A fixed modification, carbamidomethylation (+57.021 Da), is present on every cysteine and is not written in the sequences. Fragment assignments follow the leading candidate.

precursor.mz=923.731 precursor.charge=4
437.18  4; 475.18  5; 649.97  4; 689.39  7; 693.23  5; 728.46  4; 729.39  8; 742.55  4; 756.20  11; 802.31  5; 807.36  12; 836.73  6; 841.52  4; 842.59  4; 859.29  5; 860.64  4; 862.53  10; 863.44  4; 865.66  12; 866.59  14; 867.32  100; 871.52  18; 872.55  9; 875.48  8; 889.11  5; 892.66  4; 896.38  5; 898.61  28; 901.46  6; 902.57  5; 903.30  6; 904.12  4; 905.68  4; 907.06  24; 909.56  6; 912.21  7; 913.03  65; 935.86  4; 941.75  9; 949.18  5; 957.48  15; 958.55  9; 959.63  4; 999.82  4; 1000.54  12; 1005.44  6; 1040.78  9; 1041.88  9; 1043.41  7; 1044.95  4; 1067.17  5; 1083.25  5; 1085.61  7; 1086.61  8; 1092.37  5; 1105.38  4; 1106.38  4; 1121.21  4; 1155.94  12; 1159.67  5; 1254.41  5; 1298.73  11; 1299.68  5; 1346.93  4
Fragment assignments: y9+ 871.52, y10+ 1000.54, y15++ 756.20, y17++ 875.48, y20++ 1040.78, y21++ 1105.38, b9+ 957.48, b14++ 807.36, y9+ isotope 872.55, b9+ isotope 958.55
Putative IDs:
1. LDPIGAKFDPYEHEALFHTPVEGKEPGTVALVSK, 0.90
Chemical formula: C170H259N41O51
Share of listed intensity explained: 17%
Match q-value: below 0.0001
From protein: GrpE protein homolog 1, mitochondrial (Grpel1, Q99LP6)
Location: 163-196
Protein's organism: Mus musculus
Measured neutral mass: 3690.895 Da
Stretches of unproven order: L1-D9, P10-H13, A15-F17, H18-T19, P20-K24, P26-K34

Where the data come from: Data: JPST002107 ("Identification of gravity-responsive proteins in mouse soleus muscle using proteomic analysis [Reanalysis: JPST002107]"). Sample source (organism): Mus musculus. Experimental condition: strain: C57BL/6J; material: soleus muscle; treatment: hypergravity. The digest was prepared with trypsin. Mass spectrometer used: LTQ Orbitrap Elite. Expect fragment mass errors of up to 0.5 m/z.